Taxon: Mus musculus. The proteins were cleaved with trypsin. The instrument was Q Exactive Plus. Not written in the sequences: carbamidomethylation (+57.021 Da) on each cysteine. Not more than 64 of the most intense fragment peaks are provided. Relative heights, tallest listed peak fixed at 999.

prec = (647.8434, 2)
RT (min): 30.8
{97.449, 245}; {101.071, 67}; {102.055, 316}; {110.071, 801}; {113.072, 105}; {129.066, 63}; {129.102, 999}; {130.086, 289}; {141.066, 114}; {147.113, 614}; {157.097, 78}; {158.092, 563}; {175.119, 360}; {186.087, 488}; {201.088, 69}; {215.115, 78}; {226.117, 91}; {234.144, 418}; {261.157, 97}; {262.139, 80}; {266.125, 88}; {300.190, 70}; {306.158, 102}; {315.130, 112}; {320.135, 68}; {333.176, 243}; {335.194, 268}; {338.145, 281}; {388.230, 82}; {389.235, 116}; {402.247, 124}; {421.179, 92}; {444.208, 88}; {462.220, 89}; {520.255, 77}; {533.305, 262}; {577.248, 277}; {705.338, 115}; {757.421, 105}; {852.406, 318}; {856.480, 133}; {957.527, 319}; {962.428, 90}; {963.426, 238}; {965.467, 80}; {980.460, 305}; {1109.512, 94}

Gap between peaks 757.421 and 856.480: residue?
A residue mass of 99.068, that of valine (V), matches the observed gap of 99.059.

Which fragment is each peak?
a1 102.055 | immonium H 110.071 | y1-H2O 129.102 | y1-NH3 130.086 | y1 147.113 | b2 201.088 | y2 234.144 | b3-H2O 320.135 | y3 335.194 | b3 338.145 | b4-H2O 421.179 | b5-H2O 520.255 | y7 757.421 | y8 856.480 | y9 957.527

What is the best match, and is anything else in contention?
1. EAHTVTAHLTSK [high]

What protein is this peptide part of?
BAI1-associated protein 3 (Baiap3, Q80TT2), residues 818 to 829.

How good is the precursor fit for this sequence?
A theoretical m/z of 647.8411 puts the error at +3.5 ppm.

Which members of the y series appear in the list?
y1, y2, y3, y7, y8 and y9.